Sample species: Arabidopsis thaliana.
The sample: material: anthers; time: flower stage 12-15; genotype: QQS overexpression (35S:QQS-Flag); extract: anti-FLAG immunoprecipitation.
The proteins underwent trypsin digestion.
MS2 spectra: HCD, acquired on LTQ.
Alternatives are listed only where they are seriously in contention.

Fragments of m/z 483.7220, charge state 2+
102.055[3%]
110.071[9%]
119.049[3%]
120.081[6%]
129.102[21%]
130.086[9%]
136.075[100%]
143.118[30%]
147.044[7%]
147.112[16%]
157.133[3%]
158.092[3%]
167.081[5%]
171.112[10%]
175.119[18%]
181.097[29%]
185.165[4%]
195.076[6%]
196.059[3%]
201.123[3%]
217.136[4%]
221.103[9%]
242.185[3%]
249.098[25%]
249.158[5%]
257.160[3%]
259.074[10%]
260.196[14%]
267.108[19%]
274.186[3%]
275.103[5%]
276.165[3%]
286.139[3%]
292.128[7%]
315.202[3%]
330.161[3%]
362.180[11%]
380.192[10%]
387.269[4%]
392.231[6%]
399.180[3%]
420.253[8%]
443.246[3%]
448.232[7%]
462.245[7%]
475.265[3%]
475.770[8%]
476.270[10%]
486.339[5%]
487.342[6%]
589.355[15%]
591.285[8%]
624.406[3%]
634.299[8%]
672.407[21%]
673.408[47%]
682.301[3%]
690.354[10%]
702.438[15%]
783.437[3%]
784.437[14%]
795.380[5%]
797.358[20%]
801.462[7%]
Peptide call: EM[Oxidation]VEWTR (prob. 0.90)
Modified residues: oxidation on M2 | Precursor mass error: +1.8 ppm | Intensity explained: 9% | Bonds covered: 5 of 6 | Measured neutral mass: 965.429 Da | Order not fixed by the main ion series: E1-M2
Peak labels: 102.055 = a1, 158.092 = y1-NH3, 175.119 = y1, 259.074 = b2-H2O, 276.165 = y2, 462.245 = y3, 591.285 = y4, 690.354 = y5